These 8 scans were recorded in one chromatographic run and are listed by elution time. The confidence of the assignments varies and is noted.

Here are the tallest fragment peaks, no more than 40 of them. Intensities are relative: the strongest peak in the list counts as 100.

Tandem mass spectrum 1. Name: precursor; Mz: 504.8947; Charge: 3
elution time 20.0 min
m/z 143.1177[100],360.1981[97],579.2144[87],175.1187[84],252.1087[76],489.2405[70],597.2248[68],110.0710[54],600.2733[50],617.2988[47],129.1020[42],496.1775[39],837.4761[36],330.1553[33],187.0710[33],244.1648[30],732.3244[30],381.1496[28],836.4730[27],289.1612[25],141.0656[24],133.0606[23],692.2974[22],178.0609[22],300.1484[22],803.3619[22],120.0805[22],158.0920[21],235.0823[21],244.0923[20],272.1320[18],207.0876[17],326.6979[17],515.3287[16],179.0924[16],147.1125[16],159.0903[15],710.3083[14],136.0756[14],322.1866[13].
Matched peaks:
ion	m/z
imm H	110.0710
y1-NH3	158.0920
y1	175.1187
int(AD)	187.0710
int(DQ)	244.0923
b2	252.1087
y2-NH3	272.1320
y2	289.1612
y5-H2O++	300.1484
y3	360.1981
b3	381.1496
y4	489.2405
b4	496.1775
b5-H2O	579.2144
b5	597.2248
y5-NH3	600.2733
y5	617.2988
b6-H2O	692.2974
b6	710.3083
y6	732.3244
y7	803.3619
Peptide matches:
#1 (cam)-GHEDTIADQEANR, 75%
Observed mass: 1511.662 Da

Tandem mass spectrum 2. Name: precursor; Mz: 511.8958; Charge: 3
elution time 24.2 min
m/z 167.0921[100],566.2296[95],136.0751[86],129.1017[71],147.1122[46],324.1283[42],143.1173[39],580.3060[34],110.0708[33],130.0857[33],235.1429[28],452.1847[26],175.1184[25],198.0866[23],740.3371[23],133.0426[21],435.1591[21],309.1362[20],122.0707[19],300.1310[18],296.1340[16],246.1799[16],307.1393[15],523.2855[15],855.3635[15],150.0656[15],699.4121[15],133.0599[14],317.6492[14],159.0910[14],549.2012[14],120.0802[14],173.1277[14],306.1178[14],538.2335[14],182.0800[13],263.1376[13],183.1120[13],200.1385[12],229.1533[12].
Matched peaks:
ion	m/z
imm H	110.0708
y1-H2O	129.1017
y1-NH3	130.0857
imm C(cam)	133.0426
imm Y	136.0751
y1	147.1122
a1	167.0921
y2-NH3	229.1533
int(YV-CO)	235.1429
y2	246.1799
int(YV)	263.1376
a2	296.1340
b2-H2O	306.1178
b2	324.1283
b3-NH3	435.1591
b3	452.1847
y5	523.2855
a4	538.2335
b4-NH3	549.2012
b4	566.2296
y6	580.3060
y7	740.3371
y8	855.3635
Peptide matches:
#1 (cam)-HEQNIDC(cam)GGGYVK, 70%
Observed mass: 1532.666 Da

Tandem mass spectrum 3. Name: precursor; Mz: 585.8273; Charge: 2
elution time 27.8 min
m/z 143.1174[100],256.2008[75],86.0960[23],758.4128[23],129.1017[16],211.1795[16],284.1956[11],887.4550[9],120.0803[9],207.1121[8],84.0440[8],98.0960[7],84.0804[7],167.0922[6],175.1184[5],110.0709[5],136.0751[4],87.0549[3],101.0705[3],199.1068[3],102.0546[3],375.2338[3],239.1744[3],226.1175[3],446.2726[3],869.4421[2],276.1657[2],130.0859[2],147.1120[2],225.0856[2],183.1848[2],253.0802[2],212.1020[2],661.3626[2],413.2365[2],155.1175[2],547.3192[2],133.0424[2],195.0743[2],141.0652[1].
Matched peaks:
ion	m/z
imm E-H2O	84.0440
imm L/I	86.0960
imm N	87.0549
imm E	102.0546
a1	143.1174
y1	175.1184
int(PN)	212.1020
a2	256.2008
y2	276.1657
b2	284.1956
y3	375.2338
b3	413.2365
y4	446.2726
y5	547.3192
y6	661.3626
y7	758.4128
y8-H2O	869.4421
y8	887.4550
Peptide matches:
#1 (cam)-LIEPNTAVTR, 70%
Observed mass: 1169.640 Da

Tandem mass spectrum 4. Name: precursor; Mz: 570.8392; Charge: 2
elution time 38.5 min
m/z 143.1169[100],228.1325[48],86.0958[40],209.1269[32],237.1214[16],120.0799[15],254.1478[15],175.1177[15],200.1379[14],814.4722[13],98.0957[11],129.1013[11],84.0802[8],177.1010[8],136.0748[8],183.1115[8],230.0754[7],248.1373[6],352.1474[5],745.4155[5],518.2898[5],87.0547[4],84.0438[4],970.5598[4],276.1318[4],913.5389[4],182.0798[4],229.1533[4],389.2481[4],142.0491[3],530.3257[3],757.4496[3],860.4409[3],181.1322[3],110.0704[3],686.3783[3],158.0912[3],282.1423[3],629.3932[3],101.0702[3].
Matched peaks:
ion	m/z
imm E-H2O	84.0438
imm L/I	86.0958
a1	143.1169
y1-NH3	158.0912
y1	175.1177
a2	200.1379
b2	228.1325
y4	530.3257
y5	629.3932
y7	757.4496
y8	814.4722
y9	913.5389
y10	970.5598
Peptide matches:
#1 (cam)-LGVGGAVLLER, 85%
Modifications: carbamidomethylation on the N-terminus | Matched intensity: 56% | Bonds covered: 7 of 10 | Observed mass: 1139.664 Da | Stretches of unproven order: G5-A6, L8-E10

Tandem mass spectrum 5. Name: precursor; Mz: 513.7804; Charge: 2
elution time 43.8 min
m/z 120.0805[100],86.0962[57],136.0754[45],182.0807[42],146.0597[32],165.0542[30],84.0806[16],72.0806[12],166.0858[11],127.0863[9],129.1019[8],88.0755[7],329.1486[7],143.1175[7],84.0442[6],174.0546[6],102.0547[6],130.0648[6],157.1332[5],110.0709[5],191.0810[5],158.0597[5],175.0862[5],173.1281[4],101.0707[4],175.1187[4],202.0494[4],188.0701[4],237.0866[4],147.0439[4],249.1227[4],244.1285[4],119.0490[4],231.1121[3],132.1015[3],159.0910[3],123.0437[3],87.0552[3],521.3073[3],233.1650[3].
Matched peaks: no ion series assigned
Peptide matches: unidentified
Observed mass: 1025.546 Da

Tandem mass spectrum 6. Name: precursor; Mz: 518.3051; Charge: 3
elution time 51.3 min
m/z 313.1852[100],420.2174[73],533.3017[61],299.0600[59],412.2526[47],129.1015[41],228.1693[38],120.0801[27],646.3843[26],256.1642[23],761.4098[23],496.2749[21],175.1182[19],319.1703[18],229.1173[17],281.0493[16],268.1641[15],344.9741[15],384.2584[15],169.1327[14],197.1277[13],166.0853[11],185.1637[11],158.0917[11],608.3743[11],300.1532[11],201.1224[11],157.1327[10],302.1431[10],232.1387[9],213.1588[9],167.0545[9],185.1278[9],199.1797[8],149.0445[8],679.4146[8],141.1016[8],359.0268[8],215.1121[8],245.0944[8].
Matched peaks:
ion	m/z
a1	129.1015
int(AL-CO)	157.1327
y1-NH3	158.0917
int(VP-CO)	169.1327
y1	175.1182
int(AL)	185.1278
int(VP)	197.1277
int(LD-CO)	201.1224
y2-NH3	215.1121
a2	228.1693
int(LD)	229.1173
y2	232.1387
b2	256.1642
int(PVA)	268.1641
int(ALD)	300.1532
y3-NH3	302.1431
b3	313.1852
y3	319.1703
a4	384.2584
b4	412.2526
y4	420.2174
int(PVALD)	496.2749
y5	533.3017
b6	608.3743
y6	646.3843
b7	679.4146
y7	761.4098
Peptide matches:
#1 (cam)-VVGVPVALDLITSGR, 75%
Observed mass: 1551.893 Da

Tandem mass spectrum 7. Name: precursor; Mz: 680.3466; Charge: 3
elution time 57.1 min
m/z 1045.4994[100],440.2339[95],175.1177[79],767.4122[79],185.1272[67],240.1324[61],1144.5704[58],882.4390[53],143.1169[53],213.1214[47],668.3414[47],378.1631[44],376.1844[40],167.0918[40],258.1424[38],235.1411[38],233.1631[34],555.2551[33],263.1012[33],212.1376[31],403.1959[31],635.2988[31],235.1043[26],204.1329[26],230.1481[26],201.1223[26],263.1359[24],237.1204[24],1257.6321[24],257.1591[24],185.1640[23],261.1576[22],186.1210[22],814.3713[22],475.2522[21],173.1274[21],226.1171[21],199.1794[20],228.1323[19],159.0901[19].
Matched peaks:
ion	m/z
y1	175.1177
a2	230.1481
int(FL-CO)	233.1631
int(DF-CO)	235.1043
int(YV-CO)	235.1411
b2-H2O	240.1324
b2	258.1424
int(FL)	261.1576
int(DF)	263.1012
int(YV)	263.1359
int(DFL)	376.1844
int(YVD)	378.1631
b3-H2O	403.1959
y3	440.2339
int(VDFL)	475.2522
y4	555.2551
b5	635.2988
y5	668.3414
y6	767.4122
y7	882.4390
y8	1045.4994
y9	1144.5704
Peptide matches:
#1 (cam)-VTYVDFLVYDVLDQHR, 70%
Observed mass: 2038.018 Da

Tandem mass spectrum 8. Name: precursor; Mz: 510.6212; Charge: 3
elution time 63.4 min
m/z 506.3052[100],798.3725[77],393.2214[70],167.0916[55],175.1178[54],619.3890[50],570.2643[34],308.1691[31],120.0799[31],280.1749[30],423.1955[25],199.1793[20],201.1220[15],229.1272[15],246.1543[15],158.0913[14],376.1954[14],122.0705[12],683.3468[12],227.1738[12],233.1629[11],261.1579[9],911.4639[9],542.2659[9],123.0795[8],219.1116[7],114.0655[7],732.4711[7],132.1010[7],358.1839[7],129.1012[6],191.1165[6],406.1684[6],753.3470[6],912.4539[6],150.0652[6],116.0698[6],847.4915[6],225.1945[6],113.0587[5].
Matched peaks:
ion	m/z
imm F	120.0799
y1-NH3	158.0913
a1	167.0916
y1	175.1178
int(FA-CO)	191.1165
int(IL-CO)	199.1793
int(FA)	219.1116
int(IL)	227.1738
y2-NH3	229.1272
int(FL-CO)	233.1629
y2	246.1543
int(FL)	261.1579
a2	280.1749
b2	308.1691
y3-NH3	376.1954
y3	393.2214
b3	423.1955
y4	506.3052
a4	542.2659
b4	570.2643
y5	619.3890
b5	683.3468
y6	732.4711
b6	798.3725
y7	847.4915
b7	911.4639
Peptide matches:
#1 (cam)-HLDFLDILLFAR, 55%
#2 H(cam)LDFLDILLFAR, 15%
Observed mass: 1528.842 Da

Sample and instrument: Conditions of this sample: genotype: wild type. Enzyme: trypsin. Which fragmentation method? HCD.